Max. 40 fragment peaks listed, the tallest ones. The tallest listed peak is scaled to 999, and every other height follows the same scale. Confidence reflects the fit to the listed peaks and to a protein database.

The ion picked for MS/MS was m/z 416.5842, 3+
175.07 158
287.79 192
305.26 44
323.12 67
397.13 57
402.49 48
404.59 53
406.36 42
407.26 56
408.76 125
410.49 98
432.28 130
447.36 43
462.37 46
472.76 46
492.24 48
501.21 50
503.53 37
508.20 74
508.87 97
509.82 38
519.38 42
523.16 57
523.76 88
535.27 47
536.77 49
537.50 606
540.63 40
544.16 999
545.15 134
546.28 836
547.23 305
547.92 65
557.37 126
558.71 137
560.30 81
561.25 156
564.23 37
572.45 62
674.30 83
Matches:
  (tmtpro)-RILEQER [95%]
Monoisotopic mass: 1246.7318 Da
Mass error: -0.8 ppm
Bond coverage: 5 of 6
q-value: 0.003
Measured neutral mass: 1246.731 Da
Order not shown by the fragments: R1-I2
Interpreted peaks: 175.07 y1, 432.28 y3, 561.25 y4, 674.30 y5, 287.79 b2++, 408.76 b4++, 472.76 b5++, 537.50 b6++, 557.37 b2-NH3, 546.28 a2

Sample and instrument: Source organism: Mus musculus. Sample details: material: retina; mixed conditions: nine mouse strains at 4, 12 and 18 months, both sexes, plus pooled carrier channel. Enzyme: trypsin. The measurements used Orbitrap Eclipse as the mass spectrometer and CID for fragmentation. Expect fragment mass errors of up to 0.5 m/z.